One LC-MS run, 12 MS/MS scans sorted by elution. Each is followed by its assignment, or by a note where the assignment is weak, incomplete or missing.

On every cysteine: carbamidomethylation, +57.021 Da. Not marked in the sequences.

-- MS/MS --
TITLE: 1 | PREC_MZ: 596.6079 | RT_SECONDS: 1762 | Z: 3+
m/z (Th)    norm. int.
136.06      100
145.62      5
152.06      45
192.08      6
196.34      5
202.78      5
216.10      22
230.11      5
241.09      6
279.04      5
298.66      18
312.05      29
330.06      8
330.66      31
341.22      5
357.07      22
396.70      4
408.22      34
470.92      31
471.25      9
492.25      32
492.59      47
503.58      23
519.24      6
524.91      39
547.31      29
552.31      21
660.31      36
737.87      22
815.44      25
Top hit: none found
Neutral mass: 1786.802 Da

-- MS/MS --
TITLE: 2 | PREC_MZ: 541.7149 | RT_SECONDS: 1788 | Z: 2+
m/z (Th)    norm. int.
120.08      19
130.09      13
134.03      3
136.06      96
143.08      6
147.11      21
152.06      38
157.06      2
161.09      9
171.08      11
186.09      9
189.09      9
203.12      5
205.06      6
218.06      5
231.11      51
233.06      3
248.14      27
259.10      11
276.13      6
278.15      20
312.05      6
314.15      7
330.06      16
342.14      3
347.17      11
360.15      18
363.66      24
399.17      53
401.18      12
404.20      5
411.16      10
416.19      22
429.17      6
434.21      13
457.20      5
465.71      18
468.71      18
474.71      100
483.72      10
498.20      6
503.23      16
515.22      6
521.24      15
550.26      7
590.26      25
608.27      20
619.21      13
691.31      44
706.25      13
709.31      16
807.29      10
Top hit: QFTSSSS[+79.9663]MK 85% or QFTSSS[+79.9663]SMK 10%
These differ only in where the modification sits.
PTMs: phosphorylation on S7; Error: +0.1 ppm; Neutral mass: 1081.415 Da
Ion assignments for the leading candidate: 147.11 (y1); 278.15 (y2); 619.21 (y5); 706.25 (y6); 807.29 (y7); 276.13 (b2); 130.09 (y1-NH3); 347.17 (y3-H3PO4); 434.21 (y4-H3PO4); 521.24 (y5-H3PO4); 608.27 (y6-H3PO4); 709.31 (y7-H3PO4); 259.10 (b2-NH3); 360.15 (b3-NH3); 248.14 (a2); 120.08 (imm F)

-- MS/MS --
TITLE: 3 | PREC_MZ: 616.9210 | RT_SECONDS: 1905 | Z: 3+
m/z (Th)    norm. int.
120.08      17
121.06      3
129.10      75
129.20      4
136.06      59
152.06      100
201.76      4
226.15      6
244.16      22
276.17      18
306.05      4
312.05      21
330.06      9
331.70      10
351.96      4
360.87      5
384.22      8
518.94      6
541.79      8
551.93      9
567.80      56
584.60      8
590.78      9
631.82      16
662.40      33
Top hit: no peptide assigned
Neutral mass: 1847.741 Da

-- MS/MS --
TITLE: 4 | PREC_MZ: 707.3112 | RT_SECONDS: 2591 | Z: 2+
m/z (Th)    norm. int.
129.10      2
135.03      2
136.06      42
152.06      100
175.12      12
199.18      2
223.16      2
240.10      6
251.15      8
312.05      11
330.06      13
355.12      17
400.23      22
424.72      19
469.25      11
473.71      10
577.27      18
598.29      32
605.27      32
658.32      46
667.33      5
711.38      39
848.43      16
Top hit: [-17.0265]-QQDLHLES[+79.9663]PQR 99%
PTMs: cyclisation to pyroglutamate on the N-terminus and phosphorylation on S8; Error: -0.5 ppm; Taxon: Homo sapiens; Neutral mass: 1412.608 Da
Ion assignments: 175.12 (y1); 400.23 (y3); 473.71 (y7 2+); 240.10 (b2); 355.12 (b3); 605.27 (b5); 469.25 (y4-H3PO4); 598.29 (y5-H3PO4); 711.38 (y6-H3PO4); 848.43 (y7-H3PO4); 424.72 (y7-H3PO4 2+); 577.27 (a5); 658.32 (precursor-H3PO4 2+); 223.16 (int LH-CO); 251.15 (int LH)

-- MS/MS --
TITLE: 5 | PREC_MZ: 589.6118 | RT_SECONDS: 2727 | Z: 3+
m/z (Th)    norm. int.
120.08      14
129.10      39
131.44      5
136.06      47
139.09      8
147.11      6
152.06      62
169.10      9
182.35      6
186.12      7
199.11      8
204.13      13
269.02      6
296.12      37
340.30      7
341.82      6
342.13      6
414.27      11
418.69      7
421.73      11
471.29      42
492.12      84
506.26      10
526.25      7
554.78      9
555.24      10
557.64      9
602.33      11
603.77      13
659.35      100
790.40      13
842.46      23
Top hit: no peptide assigned
Neutral mass: 1765.814 Da

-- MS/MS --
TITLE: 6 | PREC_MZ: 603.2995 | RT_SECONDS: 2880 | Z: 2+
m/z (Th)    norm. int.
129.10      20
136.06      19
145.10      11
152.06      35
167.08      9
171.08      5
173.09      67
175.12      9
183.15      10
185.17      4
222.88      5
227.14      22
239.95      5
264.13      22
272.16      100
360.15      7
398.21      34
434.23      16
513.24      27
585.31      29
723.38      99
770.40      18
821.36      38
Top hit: not identified
Neutral mass: 1204.584 Da

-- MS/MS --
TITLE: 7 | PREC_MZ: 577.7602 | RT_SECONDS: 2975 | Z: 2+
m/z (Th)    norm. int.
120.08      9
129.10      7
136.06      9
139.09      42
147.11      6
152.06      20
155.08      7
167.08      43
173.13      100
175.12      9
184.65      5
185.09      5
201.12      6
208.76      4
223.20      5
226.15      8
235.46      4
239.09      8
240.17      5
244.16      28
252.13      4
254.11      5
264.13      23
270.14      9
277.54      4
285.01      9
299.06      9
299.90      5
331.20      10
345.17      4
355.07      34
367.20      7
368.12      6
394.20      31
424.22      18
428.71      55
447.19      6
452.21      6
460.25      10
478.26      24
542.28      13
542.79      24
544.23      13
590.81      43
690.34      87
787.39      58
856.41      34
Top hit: SLS[+79.9663]PCRAQR 40%
Neutral mass: 1153.506 Da
Ion assignments: 175.12 (y1); 690.34 (y5); 787.39 (y6); 394.20 (y6 2+); 201.12 (b2); 368.12 (b3); 856.41 (y7-H3PO4); 428.71 (y7-H3PO4 2+); 270.14 (b3-H3PO4); 367.20 (b4-H3PO4); 173.13 (a2)

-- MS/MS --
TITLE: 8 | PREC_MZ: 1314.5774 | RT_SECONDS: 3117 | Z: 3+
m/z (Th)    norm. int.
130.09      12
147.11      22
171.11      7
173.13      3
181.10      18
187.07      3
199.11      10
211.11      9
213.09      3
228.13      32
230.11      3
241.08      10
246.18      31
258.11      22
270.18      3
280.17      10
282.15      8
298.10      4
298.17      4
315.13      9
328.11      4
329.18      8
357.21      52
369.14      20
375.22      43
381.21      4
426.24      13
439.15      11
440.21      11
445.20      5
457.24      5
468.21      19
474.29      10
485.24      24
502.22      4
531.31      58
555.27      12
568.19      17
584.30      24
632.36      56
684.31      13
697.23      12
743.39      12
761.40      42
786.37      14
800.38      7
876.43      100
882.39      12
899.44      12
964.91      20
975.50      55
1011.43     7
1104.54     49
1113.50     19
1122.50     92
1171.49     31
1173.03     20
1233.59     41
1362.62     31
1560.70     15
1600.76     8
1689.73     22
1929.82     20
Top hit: no confident match
Neutral mass: 3940.710 Da

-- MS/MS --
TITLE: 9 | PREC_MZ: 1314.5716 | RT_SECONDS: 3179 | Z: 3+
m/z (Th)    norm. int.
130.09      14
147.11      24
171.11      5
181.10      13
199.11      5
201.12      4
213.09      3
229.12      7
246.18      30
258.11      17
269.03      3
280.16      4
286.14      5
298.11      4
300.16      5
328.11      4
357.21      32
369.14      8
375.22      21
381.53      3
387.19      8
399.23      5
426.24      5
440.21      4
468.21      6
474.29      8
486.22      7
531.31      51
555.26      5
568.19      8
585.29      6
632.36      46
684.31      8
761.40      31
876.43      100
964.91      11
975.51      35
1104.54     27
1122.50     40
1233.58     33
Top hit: unknown
Neutral mass: 3940.693 Da

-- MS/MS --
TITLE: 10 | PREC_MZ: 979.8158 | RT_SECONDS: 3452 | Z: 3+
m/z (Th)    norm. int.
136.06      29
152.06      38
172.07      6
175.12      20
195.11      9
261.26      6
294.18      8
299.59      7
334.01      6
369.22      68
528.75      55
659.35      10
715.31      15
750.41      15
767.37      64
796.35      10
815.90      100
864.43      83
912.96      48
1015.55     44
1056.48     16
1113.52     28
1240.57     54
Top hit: KLDPAVGS[+79.9663]PPAPPPPPVPSPPFPCPADR 90%
PTMs: phosphorylation on S8; Error: -1.4 ppm; Taxon: Homo sapiens; Neutral mass: 2936.426 Da
Ion assignments: 175.12 (y1); 715.31 (y6); 1056.48 (y9); 528.75 (y9 2+); 1240.57 (y11); 767.37 (y14 2+); 815.90 (y15 2+); 864.43 (y16 2+); 912.96 (y17 2+); 1113.52 (b11); 750.41 (b8-H3PO4); 1015.55 (b11-H3PO4); 195.11 (int PP); 294.18 (int PPV)

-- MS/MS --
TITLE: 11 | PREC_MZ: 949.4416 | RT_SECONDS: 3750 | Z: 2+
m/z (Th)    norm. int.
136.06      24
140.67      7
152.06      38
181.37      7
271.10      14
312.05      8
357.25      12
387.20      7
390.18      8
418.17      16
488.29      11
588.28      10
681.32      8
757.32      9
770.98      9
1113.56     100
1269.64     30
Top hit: S[+79.9663]NSFIGVPNGEVEMPLK 45% or SNS[+79.9663]FIGVPNGEVEMPLK 45%
These differ only in where the modification sits.
Taxon: Homo sapiens; Neutral mass: 1896.869 Da
Ion assignments for the leading candidate: 357.25 (y3); 488.29 (y4); 1113.56 (y10); 1269.64 (y12); 271.10 (b3-H3PO4); 418.17 (b4-H3PO4); 588.28 (b6-H3PO4)

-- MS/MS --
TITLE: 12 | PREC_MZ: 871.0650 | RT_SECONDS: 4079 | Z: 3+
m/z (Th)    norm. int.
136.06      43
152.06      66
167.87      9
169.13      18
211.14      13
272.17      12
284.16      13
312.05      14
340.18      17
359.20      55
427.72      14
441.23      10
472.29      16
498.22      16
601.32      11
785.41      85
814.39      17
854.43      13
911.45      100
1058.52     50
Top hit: EGDPVSLSTPLETEFGS[+79.9663]PSELSPR 90%
PTMs: phosphorylation on S17; Error: -0.2 ppm; Taxon: Homo sapiens; Neutral mass: 2610.173 Da
Ion assignments: 272.17 (y2); 359.20 (y3); 472.29 (y4); 785.41 (y7); 498.22 (b5); 854.43 (y8-H3PO4); 427.72 (y8-H3PO4 2+); 911.45 (y9-H3PO4); 1058.52 (y10-H3PO4); 814.39 (y15-H3PO4 2+); 211.14 (int PL); 284.16 (int PVS); 340.18 (int PLE); 441.23 (int TPLE)

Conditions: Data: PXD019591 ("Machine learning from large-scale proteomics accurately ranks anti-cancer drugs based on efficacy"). The material is from Homo sapiens. Recorded for this sample: material: cancer cell line. The sample was digested using trypsin. Source instrument: Q Exactive Plus.